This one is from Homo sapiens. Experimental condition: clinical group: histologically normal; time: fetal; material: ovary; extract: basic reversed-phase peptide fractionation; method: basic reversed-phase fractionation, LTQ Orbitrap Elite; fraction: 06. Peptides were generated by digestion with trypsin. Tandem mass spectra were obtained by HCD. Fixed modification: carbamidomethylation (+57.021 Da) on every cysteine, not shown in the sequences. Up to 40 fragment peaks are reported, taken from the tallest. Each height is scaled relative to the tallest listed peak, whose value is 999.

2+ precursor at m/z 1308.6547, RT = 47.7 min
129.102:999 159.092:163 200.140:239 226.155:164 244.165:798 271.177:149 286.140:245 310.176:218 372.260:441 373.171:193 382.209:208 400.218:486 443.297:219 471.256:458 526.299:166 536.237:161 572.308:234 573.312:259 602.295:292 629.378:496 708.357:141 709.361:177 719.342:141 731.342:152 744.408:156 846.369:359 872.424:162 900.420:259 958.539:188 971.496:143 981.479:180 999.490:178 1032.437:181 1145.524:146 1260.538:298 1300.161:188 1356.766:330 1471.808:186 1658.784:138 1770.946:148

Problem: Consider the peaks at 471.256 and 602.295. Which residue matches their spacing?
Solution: For a gap of 131.039, the match is methionine (M), with residue mass 131.040.

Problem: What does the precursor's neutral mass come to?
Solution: With 1.00728 as the proton mass, (m/z − 1.00728) × 2 = 2615.295 Da.

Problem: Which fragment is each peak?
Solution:
ion	m/z
y2	244.165
y3	372.260
y4	443.297
y5	629.378
y6	744.408
y8	958.539
y12	1356.766
y13	1471.808
y16	1770.946
b3	271.177
b4	400.218
b5	471.256
b6	602.295
b7	731.342
b8	846.369
b10	1032.437
b11	1145.524
b12	1260.538
b16	1658.784
y1-H2O	129.102
y2-H2O	226.155
y18-NH3++	999.490
b4-H2O	382.209
p-NH3++	1300.161
int AK	200.140
int IDG	286.140
W immonium	159.092

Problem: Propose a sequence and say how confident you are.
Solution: AAKEAMEDGEIDGNKVTLDWAKPK [almost certain]

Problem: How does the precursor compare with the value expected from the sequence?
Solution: The error is +1.8 ppm relative to the theoretical m/z of 1308.6523.